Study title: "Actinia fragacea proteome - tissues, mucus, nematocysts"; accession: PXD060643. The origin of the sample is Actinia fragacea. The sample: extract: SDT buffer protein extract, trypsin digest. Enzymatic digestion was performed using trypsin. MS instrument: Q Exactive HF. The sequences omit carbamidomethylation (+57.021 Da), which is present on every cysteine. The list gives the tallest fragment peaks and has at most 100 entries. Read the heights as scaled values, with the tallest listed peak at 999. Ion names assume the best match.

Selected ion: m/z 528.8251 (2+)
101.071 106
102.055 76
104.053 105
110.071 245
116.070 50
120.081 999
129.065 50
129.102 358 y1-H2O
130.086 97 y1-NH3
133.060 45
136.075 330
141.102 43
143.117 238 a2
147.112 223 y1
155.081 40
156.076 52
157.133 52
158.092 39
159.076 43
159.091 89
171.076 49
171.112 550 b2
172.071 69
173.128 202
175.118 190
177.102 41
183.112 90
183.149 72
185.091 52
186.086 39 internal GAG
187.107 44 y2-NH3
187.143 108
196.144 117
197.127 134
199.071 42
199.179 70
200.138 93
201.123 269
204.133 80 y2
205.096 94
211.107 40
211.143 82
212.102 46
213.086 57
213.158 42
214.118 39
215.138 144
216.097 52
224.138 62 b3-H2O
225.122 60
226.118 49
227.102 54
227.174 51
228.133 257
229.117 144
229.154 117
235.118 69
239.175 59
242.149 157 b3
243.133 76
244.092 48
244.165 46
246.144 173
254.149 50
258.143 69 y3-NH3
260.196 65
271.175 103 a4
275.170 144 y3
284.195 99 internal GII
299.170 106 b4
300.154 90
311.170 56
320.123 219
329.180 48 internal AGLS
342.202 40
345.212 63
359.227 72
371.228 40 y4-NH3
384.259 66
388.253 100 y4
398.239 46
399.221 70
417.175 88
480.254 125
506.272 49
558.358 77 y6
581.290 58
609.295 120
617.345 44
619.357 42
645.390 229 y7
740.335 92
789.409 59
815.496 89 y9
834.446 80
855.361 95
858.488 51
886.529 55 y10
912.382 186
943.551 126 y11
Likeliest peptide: LGAGLSGIIAGK
Certainty: high, 99%
Chemical formula: C47H85N13O14; Calculated monoisotopic mass: 1055.6339 Da; Precursor mass error: +1.7 ppm; Cleavages seen: 10 of 11; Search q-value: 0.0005; Precursor neutral mass: 1055.636 Da